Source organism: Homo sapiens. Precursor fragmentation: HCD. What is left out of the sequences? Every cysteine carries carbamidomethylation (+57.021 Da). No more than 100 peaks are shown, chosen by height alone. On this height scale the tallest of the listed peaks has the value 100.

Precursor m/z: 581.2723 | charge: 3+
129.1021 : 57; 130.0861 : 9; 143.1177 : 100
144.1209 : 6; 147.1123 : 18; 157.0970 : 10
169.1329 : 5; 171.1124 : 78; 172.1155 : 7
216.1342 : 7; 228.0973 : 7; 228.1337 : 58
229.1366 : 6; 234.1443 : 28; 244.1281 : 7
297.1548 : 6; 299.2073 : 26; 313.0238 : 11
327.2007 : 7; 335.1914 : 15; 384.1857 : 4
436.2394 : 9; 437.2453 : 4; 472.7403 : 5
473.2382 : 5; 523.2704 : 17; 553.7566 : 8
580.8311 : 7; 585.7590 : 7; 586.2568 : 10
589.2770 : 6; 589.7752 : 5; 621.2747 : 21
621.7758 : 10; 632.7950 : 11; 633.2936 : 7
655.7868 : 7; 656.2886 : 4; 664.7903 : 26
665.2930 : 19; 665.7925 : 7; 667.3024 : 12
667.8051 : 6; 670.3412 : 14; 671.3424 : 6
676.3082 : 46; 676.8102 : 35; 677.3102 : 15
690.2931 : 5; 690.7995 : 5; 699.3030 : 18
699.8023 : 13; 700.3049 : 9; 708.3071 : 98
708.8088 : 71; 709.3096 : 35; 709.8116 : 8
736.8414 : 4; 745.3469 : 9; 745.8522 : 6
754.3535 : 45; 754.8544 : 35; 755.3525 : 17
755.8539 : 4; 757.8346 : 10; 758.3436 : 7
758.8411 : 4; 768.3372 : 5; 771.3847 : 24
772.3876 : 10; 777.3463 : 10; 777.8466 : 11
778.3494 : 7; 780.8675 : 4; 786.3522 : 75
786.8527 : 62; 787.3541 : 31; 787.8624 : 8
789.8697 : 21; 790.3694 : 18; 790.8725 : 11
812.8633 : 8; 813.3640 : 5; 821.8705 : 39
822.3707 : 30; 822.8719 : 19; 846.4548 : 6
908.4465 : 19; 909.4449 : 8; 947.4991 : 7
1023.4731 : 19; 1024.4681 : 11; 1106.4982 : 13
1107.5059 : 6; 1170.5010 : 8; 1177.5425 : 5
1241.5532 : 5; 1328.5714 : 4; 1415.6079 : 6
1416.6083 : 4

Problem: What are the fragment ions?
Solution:
* 147.1123 = y(1)+ +K
* 234.1443 = y(2)+ +S
* 335.1914 = y(3)+ +T
* 436.2394 = y(4)+ +T
* 523.2704 = y(5)+ +S
* 670.3412 = y(6)+ +F
* 771.3847 = y(7)+ +T
* 908.4465 = y(8)+ +H
* 1023.4731 = y(9)+ +D
* 1170.5010 = y(10)+ +M(+15.99)
* 585.7590 = y(10)++
* 1241.5532 = y(11)+ +A
* 621.2747 = y(11)++
* 1328.5714 = y(12)+ +S
* 664.7903 = y(12)++
* 1415.6079 = y(13)+ +S
* 708.3071 = y(13)++
* 757.8346 = y(14)++ +V
* 786.3522 = y(15)++ +G
* 821.8705 = y(16)++ +A
* 171.1124 = b(2)+ +VA
* 228.1337 = b(3)+ +G
* 327.2007 = b(4)+ +V
* 129.1021 = y(1)-H2O+
* 130.0861 = y(1)-NH3+
* 216.1342 = y(2)-H2O+
* 754.3535 = y(7)-NH3+
* 553.7566 = y(10)-CH4SO++
* 1177.5425 = y(11)-CH4SO+
* 589.2770 = y(11)-CH4SO++
* 632.7950 = y(12)-CH4SO++
* 655.7868 = y(12)-H2O++
* 676.3082 = y(13)-CH4SO++
* 699.3030 = y(13)-H2O++
* 777.3463 = y(15)-H2O++
* 789.8697 = y(16)-CH4SO++
* 812.8633 = y(16)-H2O++
* 143.1177 = a(2)+
* 299.2073 = a(4)+
* 157.0970 = int(GV)
* 244.1281 = int(GVS)
* 144.1209 = a(2)+ isotope
* 172.1155 = b(2)+ isotope
* 229.1366 = b(3)+ isotope
* 437.2453 = y(4)+ isotope
* 589.7752 = y(11)-CH4SO++ isotope
* 621.7758 = y(11)++ isotope
* 633.2936 = y(12)-CH4SO++ isotope
* 656.2886 = y(12)-H2O++ isotope
* 665.2930 = y(12)++ isotope
* 665.7925 = y(12)++ 2nd isotope
* 671.3424 = y(6)+ isotope
* 676.8102 = y(13)-CH4SO++ isotope
* 677.3102 = y(13)-CH4SO++ 2nd isotope
* 699.8023 = y(13)-H2O++ isotope
* 700.3049 = y(13)-H2O++ 2nd isotope
* 708.8088 = y(13)++ isotope
* 709.3096 = y(13)++ 2nd isotope
* 709.8116 = y(13)++ 3rd isotope
* 755.3525 = y(7)-NH3+ isotope
* 772.3876 = y(7)+ isotope
* 777.8466 = y(15)-H2O++ isotope
* 778.3494 = y(15)-H2O++ 2nd isotope
* 786.8527 = y(15)++ isotope
* 787.3541 = y(15)++ 2nd isotope
* 787.8624 = y(15)++ 3rd isotope
* 790.3694 = y(16)-CH4SO++ isotope
* 790.8725 = y(16)-CH4SO++ 2nd isotope
* 813.3640 = y(16)-H2O++ isotope
* 822.3707 = y(16)++ isotope
* 822.8719 = y(16)++ 2nd isotope
* 909.4449 = y(8)+ isotope
* 1024.4681 = y(9)+ isotope
* 1416.6083 = y(13)+ isotope

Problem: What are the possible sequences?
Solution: {"VAGVSSAM(+15.99)DHTFSTTSK": "99%"}

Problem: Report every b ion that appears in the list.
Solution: b2, b3 and b4.

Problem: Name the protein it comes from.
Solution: Reticulon-1 (RTN1, Q16799), residues 82 to 98.